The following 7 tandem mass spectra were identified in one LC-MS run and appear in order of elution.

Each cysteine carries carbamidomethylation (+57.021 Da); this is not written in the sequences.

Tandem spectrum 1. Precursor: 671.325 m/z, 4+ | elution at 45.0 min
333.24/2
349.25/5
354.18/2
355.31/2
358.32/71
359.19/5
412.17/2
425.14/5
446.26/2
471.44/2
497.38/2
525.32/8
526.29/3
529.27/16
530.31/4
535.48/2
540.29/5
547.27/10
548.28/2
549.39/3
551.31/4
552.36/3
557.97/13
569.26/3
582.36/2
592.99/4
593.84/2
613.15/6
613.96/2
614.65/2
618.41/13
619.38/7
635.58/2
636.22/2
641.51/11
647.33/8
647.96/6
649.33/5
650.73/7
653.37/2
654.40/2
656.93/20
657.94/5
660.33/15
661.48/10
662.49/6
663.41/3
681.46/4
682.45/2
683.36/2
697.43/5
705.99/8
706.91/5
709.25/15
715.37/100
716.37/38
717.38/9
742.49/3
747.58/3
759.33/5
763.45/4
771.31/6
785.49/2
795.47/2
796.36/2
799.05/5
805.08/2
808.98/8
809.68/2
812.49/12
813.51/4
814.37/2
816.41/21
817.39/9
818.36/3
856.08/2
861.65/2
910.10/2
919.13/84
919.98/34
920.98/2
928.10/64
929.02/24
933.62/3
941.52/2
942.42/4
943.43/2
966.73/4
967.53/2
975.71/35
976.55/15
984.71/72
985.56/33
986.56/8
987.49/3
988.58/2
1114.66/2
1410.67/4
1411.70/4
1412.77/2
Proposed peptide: EEIADPEDKKPEGWDDIPATIADK
Assignment confidence: 99%
Alternative assignments: nothing close
Modifications: none
Formula: C117H180N28O44
Theoretical neutral mass: 2681.2708 Da
Peak labels: 715.37 (y7); 919.13 (b16-H2O++); 984.71 (b17++); 358.32 (y7++); 928.10 (b16++); 716.37 (y7 isotope); 975.71 (b17-H2O++); 656.93 (b17+++); 529.27 (y5-H2O); 709.25 (y19+++); 557.97 (b5); 618.41 (y6); 547.27 (y5); 697.43 (y7-H2O); 425.14 (b4-H2O); 540.29 (b5-H2O); 530.31 (y5-H2O isotope); 548.28 (y5 isotope); 446.26 (y4); 354.18 (b3-H2O)

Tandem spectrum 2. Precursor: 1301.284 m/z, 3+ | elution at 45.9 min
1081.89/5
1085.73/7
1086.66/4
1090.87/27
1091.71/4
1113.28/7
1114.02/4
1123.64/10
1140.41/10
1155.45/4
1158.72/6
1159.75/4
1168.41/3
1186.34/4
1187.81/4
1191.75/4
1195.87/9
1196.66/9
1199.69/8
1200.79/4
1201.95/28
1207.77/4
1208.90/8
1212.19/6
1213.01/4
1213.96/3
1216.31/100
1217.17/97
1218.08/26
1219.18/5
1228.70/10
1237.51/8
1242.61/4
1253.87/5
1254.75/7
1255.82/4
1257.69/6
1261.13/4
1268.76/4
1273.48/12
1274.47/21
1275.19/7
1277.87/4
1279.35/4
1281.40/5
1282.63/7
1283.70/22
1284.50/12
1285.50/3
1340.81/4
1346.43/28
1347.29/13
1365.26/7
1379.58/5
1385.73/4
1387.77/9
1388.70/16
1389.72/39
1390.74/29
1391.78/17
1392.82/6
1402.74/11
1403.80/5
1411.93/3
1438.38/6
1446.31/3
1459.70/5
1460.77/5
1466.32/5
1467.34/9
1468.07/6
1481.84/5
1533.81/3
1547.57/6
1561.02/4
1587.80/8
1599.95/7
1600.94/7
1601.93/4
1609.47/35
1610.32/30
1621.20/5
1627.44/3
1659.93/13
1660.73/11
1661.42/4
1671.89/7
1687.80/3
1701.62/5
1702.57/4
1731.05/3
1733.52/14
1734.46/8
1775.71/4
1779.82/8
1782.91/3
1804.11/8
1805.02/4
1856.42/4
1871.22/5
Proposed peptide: WLHFTPSASGAVSWNETTAEAAGAADDSSHSTVSKPTK
Assignment confidence: 90%
Alternative assignments: nothing close
Modifications: none
Formula: C169H253N47O60
Theoretical neutral mass: 3900.8191 Da
Peak labels: 1609.47 (y33++); 1201.95 (y36+++); 1388.70 (y13); 1733.52 (y35++); 1659.93 (y34++); 1273.48 (y12); 1587.80 (y16); 1254.75 (b12); 1255.82 (b12 isotope)

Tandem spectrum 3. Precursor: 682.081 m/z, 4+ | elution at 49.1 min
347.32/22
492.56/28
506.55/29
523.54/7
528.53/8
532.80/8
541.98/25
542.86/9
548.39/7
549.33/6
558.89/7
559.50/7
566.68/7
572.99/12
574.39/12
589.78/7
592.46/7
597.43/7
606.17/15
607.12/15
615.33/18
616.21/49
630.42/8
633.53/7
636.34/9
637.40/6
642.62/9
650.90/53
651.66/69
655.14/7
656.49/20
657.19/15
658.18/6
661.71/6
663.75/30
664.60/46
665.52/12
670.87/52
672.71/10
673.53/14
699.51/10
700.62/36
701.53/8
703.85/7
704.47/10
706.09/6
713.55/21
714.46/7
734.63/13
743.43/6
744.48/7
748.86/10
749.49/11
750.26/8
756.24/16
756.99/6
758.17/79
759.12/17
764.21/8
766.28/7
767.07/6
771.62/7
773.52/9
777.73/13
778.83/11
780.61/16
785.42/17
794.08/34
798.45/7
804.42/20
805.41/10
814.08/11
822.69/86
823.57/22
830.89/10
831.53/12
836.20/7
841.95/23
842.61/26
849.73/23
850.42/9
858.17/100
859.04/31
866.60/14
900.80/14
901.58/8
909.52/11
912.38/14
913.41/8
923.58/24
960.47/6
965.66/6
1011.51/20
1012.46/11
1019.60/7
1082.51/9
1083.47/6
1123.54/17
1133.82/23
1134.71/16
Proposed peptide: SDILHACDVAEDVAIAHGYNNIATR
Assignment confidence: 99%
Alternative assignments: nothing close
Modifications: only the fixed ones
Formula: C115H181N35O40S
Theoretical neutral mass: 2724.2926 Da
Peak labels: 858.17 (y16++); 822.69 (y15++); 758.17 (y14++); 650.90 (y12++); 700.62 (y13++); 794.08 (b22+++); 663.75 (b12++); 541.98 (b10++); 1133.82 (b21++); 347.32 (y3); 713.55 (b13++); 1011.51 (b9); 912.38 (b8); 574.39 (y5); 909.52 (b17++); 1012.46 (b9 isotope); 748.86 (b14++ or y14-H2O++); 704.47 (b13-H2O++); 1082.51 (b10); 913.41 (b8 isotope); 1019.60 (b19++); 1083.47 (b10 isotope)

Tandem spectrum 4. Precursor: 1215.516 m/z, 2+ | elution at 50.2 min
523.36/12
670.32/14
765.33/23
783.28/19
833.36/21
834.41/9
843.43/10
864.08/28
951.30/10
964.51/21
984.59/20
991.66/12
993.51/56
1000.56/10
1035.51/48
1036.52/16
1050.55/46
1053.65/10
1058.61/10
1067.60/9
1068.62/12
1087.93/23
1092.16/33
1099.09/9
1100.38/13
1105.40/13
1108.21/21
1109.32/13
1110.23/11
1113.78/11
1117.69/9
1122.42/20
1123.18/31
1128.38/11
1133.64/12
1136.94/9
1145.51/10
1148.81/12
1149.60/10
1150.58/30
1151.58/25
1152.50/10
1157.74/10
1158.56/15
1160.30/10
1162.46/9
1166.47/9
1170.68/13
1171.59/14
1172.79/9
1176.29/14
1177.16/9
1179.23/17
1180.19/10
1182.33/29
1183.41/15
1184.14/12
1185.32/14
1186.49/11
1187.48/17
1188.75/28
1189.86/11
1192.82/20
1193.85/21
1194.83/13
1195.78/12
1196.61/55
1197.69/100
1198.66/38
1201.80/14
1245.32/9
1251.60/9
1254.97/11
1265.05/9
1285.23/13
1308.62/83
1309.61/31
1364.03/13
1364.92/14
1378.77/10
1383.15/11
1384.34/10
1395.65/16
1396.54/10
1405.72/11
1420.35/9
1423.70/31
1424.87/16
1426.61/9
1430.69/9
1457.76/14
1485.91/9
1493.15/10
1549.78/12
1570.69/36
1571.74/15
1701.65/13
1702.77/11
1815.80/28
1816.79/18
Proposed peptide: NTNDGINMFDGTDAMYFHGGPR
Assignment confidence: 99%
Alternative assignments: nothing close
Modifications: none
Formula: C103H148N30O35S2
Theoretical neutral mass: 2429.0165 Da
Peak labels: 1308.62 (y12); 993.51 (y18++); 1035.51 (y9); 1570.69 (y14); 1423.70 (y13); 1309.61 (y12 isotope); 1150.58 (y10); 1815.80 (y16); 1151.58 (y10 isotope); 833.36 (y7); 1108.21 (y20++); 964.51 (y8); 1122.42 (b10); 1816.79 (y16 isotope); 1036.52 (y9 isotope); 1424.87 (y13 isotope); 1395.65 (b13); 1158.56 (y21++); 1571.74 (y14 isotope); 670.32 (y6); 1701.65 (y15); 1105.40 (b10-NH3); 523.36 (y5); 1702.77 (y15 isotope); 843.43 (b8-NH3); 1396.54 (b13 isotope); 1251.60 (y11); 1162.46 (b11-NH3); 834.41 (y7 isotope)

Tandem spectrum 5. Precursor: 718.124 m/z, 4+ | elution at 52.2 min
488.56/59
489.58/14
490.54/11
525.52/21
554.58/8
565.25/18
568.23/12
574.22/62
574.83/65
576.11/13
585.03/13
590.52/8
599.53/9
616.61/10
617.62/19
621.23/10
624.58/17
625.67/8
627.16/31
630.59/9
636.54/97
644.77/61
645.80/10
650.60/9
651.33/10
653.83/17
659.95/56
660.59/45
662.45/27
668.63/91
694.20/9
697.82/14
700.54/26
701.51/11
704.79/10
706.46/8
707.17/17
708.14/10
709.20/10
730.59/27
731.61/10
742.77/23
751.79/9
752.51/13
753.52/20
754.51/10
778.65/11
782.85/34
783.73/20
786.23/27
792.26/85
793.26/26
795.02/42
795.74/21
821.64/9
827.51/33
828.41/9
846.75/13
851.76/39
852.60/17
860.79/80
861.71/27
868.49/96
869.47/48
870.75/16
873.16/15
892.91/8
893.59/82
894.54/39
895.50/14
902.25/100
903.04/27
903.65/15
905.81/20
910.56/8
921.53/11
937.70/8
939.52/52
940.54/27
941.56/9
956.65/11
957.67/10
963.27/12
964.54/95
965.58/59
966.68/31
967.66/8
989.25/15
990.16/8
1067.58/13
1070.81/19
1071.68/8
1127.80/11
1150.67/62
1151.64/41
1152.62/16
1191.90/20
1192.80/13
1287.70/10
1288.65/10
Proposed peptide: RPAAEVEDAKTMIAVHWAYLEPMLK
Assignment confidence: 99%
Alternative assignments: nothing close
Modifications: none
Formula: C130H205N33O36S2
Theoretical neutral mass: 2868.4666 Da
Peak labels: 902.25 (y15++); 868.49 (b8); 964.54 (y8); 792.26 (b15++); 893.59 (y7); 860.79 (b16++); 574.22 (b16+++); 1150.67 (y9); 965.58 (y8 isotope); 659.95 (b18+++); 939.52 (b9); 869.47 (b8 isotope); 795.02 (b21+++); 1151.64 (y9 isotope); 894.54 (y7 isotope); 851.76 (y14++); 730.59 (y6); 940.54 (b9 isotope); 786.23 (y13++); 753.52 (b7); 1191.90 (b21++); 1070.81 (b19++); 707.17 (b13++); 989.25 (b18++); 585.03 (b11++); 1067.58 (b10); 921.53 (b9-H2O); 754.51 (b7 isotope); 731.61 (y6 isotope); 1288.65 (y10 isotope); 1287.70 (y10); 650.60 (b12++); 892.91 (y15-H2O++)

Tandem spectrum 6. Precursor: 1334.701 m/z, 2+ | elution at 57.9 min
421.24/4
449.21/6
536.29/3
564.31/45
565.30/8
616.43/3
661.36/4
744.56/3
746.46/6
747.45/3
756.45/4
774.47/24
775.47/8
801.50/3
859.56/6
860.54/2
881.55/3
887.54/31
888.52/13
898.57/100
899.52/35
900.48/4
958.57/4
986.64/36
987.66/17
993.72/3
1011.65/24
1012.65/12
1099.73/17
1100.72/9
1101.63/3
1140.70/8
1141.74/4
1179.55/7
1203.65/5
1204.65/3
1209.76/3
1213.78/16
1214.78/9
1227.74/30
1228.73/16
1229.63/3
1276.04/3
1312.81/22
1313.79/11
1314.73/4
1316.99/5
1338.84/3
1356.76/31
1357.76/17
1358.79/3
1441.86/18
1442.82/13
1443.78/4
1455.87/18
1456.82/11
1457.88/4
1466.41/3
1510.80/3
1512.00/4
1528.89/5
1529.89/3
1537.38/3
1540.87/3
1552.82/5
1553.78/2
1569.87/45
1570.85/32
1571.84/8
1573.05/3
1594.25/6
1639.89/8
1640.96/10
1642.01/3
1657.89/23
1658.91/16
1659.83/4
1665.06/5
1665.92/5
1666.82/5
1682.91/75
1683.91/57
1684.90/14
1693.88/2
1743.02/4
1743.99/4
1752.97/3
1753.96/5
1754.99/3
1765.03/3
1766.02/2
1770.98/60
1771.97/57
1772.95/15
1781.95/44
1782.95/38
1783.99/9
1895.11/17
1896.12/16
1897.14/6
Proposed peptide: (-17.03)-QSLHDPLLVLNVESELPGGAAEAAVR
Assignment confidence: 99%
Alternative assignments: nothing close
Modifications: cyclisation to pyroglutamate on the N-terminus
Formula: C117H190N32O39
Theoretical neutral mass: 2667.3868 Da
Peak labels: 898.57 (y10); 1682.91 (y17); 1770.98 (b16); 1771.97 (b16 isotope); 1683.91 (y17 isotope); 1569.87 (y16); 564.31 (b5); 1781.95 (y18); 1782.95 (y18 isotope); 986.64 (b9); 899.52 (y10 isotope); 1570.85 (y16 isotope); 1356.76 (y14); 887.54 (b8); 1227.74 (y13); 774.47 (b7); 1011.65 (y11); 1657.89 (b15); 1312.81 (b12); 1441.86 (b13); 1455.87 (y15); 1099.73 (b10); 1895.11 (y19); 1357.76 (y14 isotope); 987.66 (b9 isotope); 1658.91 (b15 isotope); 1896.12 (y19 isotope); 1228.73 (y13 isotope); 1213.78 (b11); 888.52 (b8 isotope); 1442.82 (b13 isotope); 1012.65 (y11 isotope); 1313.79 (b12 isotope); 1456.82 (y15 isotope); 1640.96 (b15-NH3); 1214.78 (b11 isotope); 1100.72 (b10 isotope); 775.47 (b7 isotope); 1639.89 (b15-H2O); 565.30 (b5 isotope); 1140.70 (y12); 746.46 (a7); 859.56 (a8); 449.21 (b4); 1753.96 (b16-NH3); 1552.82 (y16-NH3); 1528.89 (b14); 661.36 (b6); 958.57 (a9); 1743.02 (a16); 421.24 (a4); 1141.74 (y12 isotope); 1512.00 (b14-NH3); 756.45 (b7-H2O); 1754.99 (b16-NH3 isotope); 801.50 (y9); 1765.03 (y18-NH3); 616.43 (y6); 1752.97 (b16-H2O); 1338.84 (y14-H2O); 744.56 (y8); 1510.80 (b14-H2O); 881.55 (y10-NH3); 1642.01 (b15-NH3 isotope); 993.72 (y11-H2O); 1529.89 (b14 isotope); 1209.76 (y13-H2O); 536.29 (a5); 1766.02 (y18-NH3 isotope); 1553.78 (y16-NH3 isotope)

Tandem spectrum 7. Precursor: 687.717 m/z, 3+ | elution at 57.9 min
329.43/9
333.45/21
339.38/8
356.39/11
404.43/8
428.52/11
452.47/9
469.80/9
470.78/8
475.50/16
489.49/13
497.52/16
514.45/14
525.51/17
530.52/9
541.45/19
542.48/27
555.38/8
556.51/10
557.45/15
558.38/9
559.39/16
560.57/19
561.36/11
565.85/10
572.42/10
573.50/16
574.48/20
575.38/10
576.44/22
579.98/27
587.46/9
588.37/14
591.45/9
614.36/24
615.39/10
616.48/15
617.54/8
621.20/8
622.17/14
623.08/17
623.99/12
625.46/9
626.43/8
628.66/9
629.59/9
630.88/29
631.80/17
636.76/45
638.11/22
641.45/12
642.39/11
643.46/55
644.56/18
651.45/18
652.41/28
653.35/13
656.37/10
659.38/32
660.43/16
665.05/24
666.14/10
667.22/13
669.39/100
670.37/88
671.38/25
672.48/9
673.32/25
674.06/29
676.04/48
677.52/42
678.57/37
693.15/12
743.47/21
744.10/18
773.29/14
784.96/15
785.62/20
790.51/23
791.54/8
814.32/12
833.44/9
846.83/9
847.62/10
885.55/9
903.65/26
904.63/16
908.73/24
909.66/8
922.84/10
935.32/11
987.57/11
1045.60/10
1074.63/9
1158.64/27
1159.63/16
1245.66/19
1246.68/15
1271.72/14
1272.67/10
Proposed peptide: (-17.03)-QELVVHVVDGVLITTQTAR
Assignment confidence: 90%
Alternative assignments: nothing close
Modifications: cyclisation to pyroglutamate on the N-terminus
Formula: C91H153N25O29
Theoretical neutral mass: 2060.1266 Da
Peak labels: 636.76 (b12++); 677.52 (y6); 1158.64 (b11); 579.98 (b11++); 903.65 (y8); 908.73 (b17++); 790.51 (y7); 576.44 (y5); 1159.63 (b11 isotope); 904.63 (y8 isotope); 475.50 (y4); 559.39 (y5-NH3); 1271.72 (b12); 693.15 (b13++); 1272.67 (b12 isotope); 530.52 (y10++ or b10++); 791.54 (y7 isotope)

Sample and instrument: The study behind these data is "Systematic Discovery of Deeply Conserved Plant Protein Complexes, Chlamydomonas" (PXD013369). The analysed material came from Chlamydomonas reinhardtii. Co-fractionation mass spectrometry (CF-MS) of Chlamydomonas reinhardtii native protein extracts, used to find conserved plant protein complexes. Whole-organism extract of strain UTEX 90 was separated by size exclusion and by ion exchange chromatography. An attempted nuclear extract of the cell-wall-less strain UTEX 2337 was separated by size exclusion. Each fraction was analysed by LC-MS/MS. Conditions of this sample: run type: fraction series; material: whole cells; fraction: 50. Protease: trypsin. Precursors were fragmented using CID. The fragment scans are low resolution (about ±0.5 m/z).